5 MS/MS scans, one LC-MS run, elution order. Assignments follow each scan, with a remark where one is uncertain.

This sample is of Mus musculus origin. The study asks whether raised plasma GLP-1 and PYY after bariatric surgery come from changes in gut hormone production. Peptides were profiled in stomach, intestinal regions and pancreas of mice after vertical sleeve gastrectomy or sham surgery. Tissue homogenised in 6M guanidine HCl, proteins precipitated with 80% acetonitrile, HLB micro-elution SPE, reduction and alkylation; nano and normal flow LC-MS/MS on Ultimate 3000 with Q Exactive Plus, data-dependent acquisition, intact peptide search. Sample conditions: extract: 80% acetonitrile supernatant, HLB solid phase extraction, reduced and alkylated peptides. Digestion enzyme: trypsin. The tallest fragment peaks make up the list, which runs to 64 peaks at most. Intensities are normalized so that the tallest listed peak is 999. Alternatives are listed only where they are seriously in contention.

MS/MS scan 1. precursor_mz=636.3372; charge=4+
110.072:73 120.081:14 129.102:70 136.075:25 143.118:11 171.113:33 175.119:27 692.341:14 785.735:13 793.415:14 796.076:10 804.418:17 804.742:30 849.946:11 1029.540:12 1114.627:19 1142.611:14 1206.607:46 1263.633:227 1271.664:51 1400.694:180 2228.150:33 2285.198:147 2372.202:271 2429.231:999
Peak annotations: y1 +R (175.12) | y13 (1206.61) | y14 +G (1263.63) | y15 +H (1400.69) | y23 (2228.15) | y24 +G (2285.20) | y25 +S (2372.20) | y26 +G (2429.23) | b2 +IG (171.11) | b11 (1029.54) | b12 +I (1142.61) | y15-NH3^2+ (692.34) | a2 (143.12) | a12 (1114.63) | precursor^2+ (1271.66) | imm H (110.07) | imm F (120.08)
Proposed sequence: IGSGGVFRAPSIHGGSGGRGVSVSSTR, probability 0.90
Monoisotopic mass: 2541.3160 Da; Precursor mass error: +1.4 ppm; Protein: Keratin, type I cytoskeletal 19 (Krt19, P19001); Protein positions: 25-51

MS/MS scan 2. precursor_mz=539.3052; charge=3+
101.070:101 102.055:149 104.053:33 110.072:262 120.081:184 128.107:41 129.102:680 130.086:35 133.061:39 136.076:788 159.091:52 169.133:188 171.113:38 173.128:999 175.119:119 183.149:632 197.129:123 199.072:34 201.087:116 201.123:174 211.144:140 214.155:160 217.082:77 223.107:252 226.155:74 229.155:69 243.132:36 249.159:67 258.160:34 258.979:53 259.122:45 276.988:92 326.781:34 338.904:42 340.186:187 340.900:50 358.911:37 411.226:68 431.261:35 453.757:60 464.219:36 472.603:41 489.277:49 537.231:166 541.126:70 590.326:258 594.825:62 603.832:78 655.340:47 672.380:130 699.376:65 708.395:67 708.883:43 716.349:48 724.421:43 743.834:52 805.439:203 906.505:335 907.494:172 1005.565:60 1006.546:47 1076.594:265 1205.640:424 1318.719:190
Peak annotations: y1 +R (175.12) | y4 +SNI (489.28) | y5 +T (590.33) | y7 +SK (805.44) | y8 +T (906.51) | y8^2+ (453.76) | y9 +V (1005.57) | y10 +A (1076.59) | y11 +E (1205.64) | y12 +I (1318.72) | y13^2+ +P (708.40) | y13^3+ (472.60) | b2 +TV (201.12) | y11-NH3^2+ (594.83) | a2 (173.13) | internal PIE (340.19) | internal PIEA (411.23) | imm E (102.06)
Proposed sequence: TVPIEAVTSKTSNIR, probability 0.99
Monoisotopic mass: 1614.8941 Da; Precursor mass error: -0.2 ppm; Protein: Src substrate cortactin (Cttn, Q60598); Protein positions: 337-351

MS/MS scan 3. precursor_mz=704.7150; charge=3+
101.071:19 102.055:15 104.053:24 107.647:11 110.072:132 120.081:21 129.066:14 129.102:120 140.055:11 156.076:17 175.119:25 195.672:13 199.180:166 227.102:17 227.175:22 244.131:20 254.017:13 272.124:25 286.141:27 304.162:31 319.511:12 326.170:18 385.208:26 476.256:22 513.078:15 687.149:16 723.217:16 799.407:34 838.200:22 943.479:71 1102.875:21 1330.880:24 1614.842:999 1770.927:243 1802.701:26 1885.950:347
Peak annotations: y1 +R (175.12) | y2 +E (304.16) | y13 (1614.84) | y15 +GV (1770.93) | y16 +D (1885.95) | y16^2+ (943.48) | b2 +II (227.18) | y13-NH3^2+ (799.41) | a2 (199.18) | internal DGV (272.12) | internal IDG (286.14) | internal PVE (326.17) | internal IDGV (385.21) | imm Q (101.07) | imm E (102.06)
Proposed sequence: IIDGVPVEITEKQTREER, probability 0.85
Monoisotopic mass: 2111.1222 Da; Precursor mass error: +0.4 ppm; Protein: Periostin (Postn, Q62009); Protein positions: 738-755

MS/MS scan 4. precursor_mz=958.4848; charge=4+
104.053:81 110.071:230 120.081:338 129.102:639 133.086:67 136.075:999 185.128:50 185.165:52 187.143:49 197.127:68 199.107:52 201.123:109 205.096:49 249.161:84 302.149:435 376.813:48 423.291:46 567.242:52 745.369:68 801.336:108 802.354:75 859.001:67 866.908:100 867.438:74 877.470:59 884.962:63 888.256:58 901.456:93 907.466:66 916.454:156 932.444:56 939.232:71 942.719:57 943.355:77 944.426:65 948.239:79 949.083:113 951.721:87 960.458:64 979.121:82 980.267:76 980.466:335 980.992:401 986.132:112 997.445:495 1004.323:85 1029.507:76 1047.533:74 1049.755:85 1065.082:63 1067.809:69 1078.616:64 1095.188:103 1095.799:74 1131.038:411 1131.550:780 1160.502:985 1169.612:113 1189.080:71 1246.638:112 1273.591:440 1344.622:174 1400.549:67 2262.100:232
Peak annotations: y1 +W (205.10) | y2 +P (302.15) | y20^2+ (1131.04) | b8 (801.34) | b10 +PV (997.45) | b11 +Y (1160.50) | b12 +L (1273.59) | b13 +A (1344.62) | y15-H2O^2+ (867.44) | y16-NH3^2+ (932.44) | internal LA (185.13) | internal PV (197.13) | internal TP (199.11) | internal PPDAEG (567.24) | imm H (110.07) | imm F (120.08) | imm Y (136.08)
Proposed sequence: SPEEGAETPVYLALLPPDAEGPHGQFVQDKKVEPW, probability 0.60

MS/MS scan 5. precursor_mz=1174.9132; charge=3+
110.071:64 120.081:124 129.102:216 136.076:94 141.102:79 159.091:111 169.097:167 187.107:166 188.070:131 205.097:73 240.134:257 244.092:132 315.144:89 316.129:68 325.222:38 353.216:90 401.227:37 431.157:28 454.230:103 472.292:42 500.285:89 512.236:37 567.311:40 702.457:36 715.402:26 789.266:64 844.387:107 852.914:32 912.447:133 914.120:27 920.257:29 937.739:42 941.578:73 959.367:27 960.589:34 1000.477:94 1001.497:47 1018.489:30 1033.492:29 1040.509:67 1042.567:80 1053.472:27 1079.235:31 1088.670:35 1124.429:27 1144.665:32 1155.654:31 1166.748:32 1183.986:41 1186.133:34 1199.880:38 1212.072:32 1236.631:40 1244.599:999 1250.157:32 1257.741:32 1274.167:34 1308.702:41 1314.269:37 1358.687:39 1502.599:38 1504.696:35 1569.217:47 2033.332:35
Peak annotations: y1 +W (205.10) | y7 (844.39) | y8 +R (1000.48) | y10 +PF (1244.60) | b5 (454.23) | b6 +L (567.31) | b10 (1042.57) | b11 +L (1155.65) | y2-H2O (315.14) | y2-NH3 (316.13) | y3-NH3 (431.16) | a2 (187.11) | internal PAA (240.13) | internal PAAL (353.22) | internal PFR (401.23) | internal PAALF (500.29) | internal PEGLD (512.24) | imm F (120.08) | imm W (159.09)
Proposed sequence: DVPAALFSKLLFTDDSDSENLPFRPEGLDQW, probability 0.60